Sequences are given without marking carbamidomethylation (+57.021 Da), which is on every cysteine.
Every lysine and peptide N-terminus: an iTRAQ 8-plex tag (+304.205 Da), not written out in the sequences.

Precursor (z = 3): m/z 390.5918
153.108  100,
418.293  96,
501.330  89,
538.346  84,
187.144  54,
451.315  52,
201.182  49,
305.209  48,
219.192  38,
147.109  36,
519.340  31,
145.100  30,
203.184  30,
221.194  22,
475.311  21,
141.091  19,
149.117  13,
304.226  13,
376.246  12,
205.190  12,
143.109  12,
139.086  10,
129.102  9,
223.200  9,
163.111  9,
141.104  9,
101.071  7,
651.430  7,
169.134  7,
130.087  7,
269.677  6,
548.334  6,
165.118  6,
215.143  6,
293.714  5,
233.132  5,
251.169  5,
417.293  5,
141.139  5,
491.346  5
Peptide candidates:
- LTIHLLR 80%
Measured neutral mass: 1168.754 Da
Matched peaks:
418.293: b1+
501.330: b2-H2O+
538.346: y4+
519.340: b2+
376.246: b4-H2O++
651.430: y5+
269.677: y4++
491.346: a2+

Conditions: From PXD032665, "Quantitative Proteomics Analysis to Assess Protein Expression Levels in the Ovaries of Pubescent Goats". The material is from Capra hircus. The protease used was trypsin. The experiment used Q Exactive HF as its mass spectrometer.